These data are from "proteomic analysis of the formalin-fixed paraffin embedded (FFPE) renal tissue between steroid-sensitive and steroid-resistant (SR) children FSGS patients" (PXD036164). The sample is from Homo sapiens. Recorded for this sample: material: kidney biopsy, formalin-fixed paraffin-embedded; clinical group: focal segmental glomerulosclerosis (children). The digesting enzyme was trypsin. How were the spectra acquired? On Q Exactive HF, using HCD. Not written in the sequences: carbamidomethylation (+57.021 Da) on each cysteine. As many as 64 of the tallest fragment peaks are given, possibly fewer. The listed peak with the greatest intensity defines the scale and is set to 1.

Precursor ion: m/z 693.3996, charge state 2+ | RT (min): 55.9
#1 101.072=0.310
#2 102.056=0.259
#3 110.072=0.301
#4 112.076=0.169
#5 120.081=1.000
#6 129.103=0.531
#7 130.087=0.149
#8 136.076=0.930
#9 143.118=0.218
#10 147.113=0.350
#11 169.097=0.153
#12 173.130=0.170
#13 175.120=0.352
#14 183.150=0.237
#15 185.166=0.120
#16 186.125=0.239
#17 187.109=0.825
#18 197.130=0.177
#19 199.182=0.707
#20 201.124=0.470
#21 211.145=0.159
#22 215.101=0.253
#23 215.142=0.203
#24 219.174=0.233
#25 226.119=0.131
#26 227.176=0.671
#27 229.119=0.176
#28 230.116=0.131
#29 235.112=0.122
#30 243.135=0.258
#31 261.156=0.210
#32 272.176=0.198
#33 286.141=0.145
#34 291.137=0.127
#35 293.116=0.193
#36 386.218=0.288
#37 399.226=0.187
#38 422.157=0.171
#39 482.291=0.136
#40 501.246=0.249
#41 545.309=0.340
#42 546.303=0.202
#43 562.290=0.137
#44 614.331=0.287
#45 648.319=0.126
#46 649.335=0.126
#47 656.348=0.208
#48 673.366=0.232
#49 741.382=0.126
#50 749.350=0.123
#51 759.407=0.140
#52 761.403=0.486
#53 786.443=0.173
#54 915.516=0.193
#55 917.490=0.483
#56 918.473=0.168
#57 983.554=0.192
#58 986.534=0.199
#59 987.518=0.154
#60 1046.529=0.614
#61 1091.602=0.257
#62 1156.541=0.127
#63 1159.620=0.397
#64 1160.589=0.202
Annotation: 175.12 y1, 272.18 y2, 386.22 y3, 501.25 y4, 614.33 y5, 761.40 y6, 917.49 y7, 1046.53 y8, 1159.62 y9, 227.18 b2, 983.55 b8-NH3, 199.18 a2, 399.23 IEK[+27.9949] internal, 102.06 immonium E, 120.08 immonium F
Peptide call: LLIEK[+27.9949]FIDNPR
Reliability: fairly high, 90%
Modified residues: formylation on K5
Monoisotopic mass: 1384.7715 Da
Backbone bonds with an ion: 9 of 10
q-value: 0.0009
Measured neutral mass: 1384.785 Da
Residues the ladder does not order: none